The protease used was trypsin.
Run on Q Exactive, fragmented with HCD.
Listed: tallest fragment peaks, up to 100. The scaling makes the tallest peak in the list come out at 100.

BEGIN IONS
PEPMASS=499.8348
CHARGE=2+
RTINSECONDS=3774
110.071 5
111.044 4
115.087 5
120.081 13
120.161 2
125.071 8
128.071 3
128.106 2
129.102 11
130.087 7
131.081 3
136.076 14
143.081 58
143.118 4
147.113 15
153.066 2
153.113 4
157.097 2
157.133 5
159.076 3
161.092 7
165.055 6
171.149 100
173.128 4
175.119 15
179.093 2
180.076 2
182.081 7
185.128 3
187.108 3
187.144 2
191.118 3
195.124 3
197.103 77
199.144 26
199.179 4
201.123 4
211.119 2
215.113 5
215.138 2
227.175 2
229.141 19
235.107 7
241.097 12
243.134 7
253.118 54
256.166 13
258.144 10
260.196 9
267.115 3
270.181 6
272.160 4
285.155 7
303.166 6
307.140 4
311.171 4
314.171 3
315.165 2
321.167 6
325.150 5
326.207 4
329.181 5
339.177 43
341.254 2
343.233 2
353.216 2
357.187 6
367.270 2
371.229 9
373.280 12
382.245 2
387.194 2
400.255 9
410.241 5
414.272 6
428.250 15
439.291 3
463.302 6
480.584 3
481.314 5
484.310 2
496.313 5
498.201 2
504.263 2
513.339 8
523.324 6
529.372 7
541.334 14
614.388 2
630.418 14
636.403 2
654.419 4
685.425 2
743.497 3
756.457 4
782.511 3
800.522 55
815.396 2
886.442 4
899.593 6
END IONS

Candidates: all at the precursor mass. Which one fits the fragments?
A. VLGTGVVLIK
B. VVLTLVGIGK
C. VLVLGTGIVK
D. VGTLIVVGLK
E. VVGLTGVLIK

E, that is, VVGLTGVLIK. Matched ions (b and y): 7 for A, 4 for B, 2 for C, 7 for D and 10 for E.

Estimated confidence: 0.99
Explained peaks: {"129.102": "y1-H2O+", "130.087": "y1-NH3+", "147.113": "y1+", "171.149": "a2+", "199.144": "b2+", "256.166": "b3+", "258.144": "internal TGV", "260.196": "y2+", "270.181": "internal VGL", "272.160": "internal GLT", "329.181": "internal GLTG", "371.229": "internal VGLT", "373.280": "y3+", "529.372": "y5+", "630.418": "y6+", "743.497": "y7+", "782.511": "y8-H2O+", "800.522": "y8+", "899.593": "y9+"}